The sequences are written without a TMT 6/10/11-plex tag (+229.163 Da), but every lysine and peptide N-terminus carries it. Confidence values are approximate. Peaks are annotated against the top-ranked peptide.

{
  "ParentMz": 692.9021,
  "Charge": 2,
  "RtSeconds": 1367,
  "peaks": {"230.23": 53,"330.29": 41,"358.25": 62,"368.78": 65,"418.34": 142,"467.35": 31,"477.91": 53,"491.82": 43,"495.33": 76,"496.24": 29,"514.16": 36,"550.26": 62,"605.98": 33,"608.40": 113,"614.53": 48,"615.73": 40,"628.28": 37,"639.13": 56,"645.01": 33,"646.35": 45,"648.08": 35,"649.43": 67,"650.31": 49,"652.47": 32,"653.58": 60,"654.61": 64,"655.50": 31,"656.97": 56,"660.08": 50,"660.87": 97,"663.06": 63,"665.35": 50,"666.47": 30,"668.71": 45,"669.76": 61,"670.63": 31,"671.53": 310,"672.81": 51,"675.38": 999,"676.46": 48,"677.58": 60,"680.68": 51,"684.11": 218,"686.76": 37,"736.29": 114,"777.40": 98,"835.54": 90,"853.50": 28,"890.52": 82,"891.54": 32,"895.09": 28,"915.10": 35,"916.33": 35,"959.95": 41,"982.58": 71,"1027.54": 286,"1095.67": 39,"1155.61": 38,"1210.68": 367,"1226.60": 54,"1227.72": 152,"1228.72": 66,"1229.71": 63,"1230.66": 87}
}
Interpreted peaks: a1 at 330.29 | b1 at 358.25 | b5^2 at 418.34 | a2 at 467.35 | b2 at 495.33 | b2 iso1 at 496.24 | y4 at 550.26 | b3 at 608.40 | y5 at 649.43 | p-H2O^2 at 684.11 | b4 at 736.29 | y6 at 777.40 | b5 at 835.54 | y7 at 890.52 | y7 iso1 at 891.54 | b6 at 982.58 | y8 at 1027.54 | b7 at 1095.67 | b8 at 1210.68
Matches:
- QHIQVFIDR, 0.99
Mods: only the fixed ones
Theoretical neutral mass: 1383.7826 Da
Precursor error: +5.1 ppm
Intensity explained: 37%
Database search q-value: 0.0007
Source protein: ATP-binding cassette sub-family F member 3 (ABCF3, Q9NUQ8)
Residues whose order the peaks leave open: none

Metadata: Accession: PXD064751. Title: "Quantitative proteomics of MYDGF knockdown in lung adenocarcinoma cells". Organism(s): Homo sapiens. Digested with trypsin. Run on Orbitrap Fusion Lumos, fragmented with CID. The fragment scans are low resolution (about ±0.5 m/z).